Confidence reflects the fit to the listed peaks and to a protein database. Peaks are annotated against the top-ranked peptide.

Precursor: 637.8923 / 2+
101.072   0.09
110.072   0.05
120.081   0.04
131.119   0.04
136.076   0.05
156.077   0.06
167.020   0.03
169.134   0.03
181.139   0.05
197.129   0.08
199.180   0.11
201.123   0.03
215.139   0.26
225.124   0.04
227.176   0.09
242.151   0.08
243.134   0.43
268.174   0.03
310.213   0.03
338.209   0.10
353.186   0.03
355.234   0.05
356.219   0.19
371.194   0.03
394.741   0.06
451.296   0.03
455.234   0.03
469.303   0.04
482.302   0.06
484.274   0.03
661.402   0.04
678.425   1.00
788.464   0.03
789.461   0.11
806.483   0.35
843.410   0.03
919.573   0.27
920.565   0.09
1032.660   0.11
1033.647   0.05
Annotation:
181.14	y1 +R(+6.02)
268.17	y2 +S
482.30	y4 +TI
678.43	y6 +PV
806.48	y7 +Q
919.57	y8 +L
1032.66	y9 +L
243.13	b2 +EL
356.22	b3 +L
469.30	b4 +L
661.40	y6-NH3
789.46	y7-NH3
394.74	y7-H2O(2+)
225.12	b2-H2O
338.21	b3-H2O
451.30	b4-H2O
215.14	a2
169.13	internal PV-CO
197.13	internal PV
199.18	internal LL-CO
201.12	internal VT
227.18	internal LL
242.15	internal LQ
355.23	internal LLQ
101.07	immonium Q
Shortlist:
1. ELLLQPVTISR(+6.02) 99%
Mods: a heavy SILAC label on R11
Formula: C51[13C]6H101N15O17
Mass error: -0.1 ppm
Share of listed intensity explained: 86%
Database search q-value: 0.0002
Precursor neutral mass: 1273.770 Da

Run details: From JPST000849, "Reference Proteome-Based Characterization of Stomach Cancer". The specimen is from Homo sapiens. Quantitative proteomic characterization of stomach (gastric) cancer cell lines using a SILAC-labelled reference proteome as an internal standard. Several gastric cancer cell lines (SNU-1, SNU-5, SNU-16, MKN-45, MKN-74) were analysed with replicates and peptide fractionation. Recorded for this sample: strain: SNU-1; material: cells; health: stomach cancer; fraction: fraction 7. Proteins were subjected to digestion with trypsin. Instrument used: Q Exactive. Fragmentation used: HCD.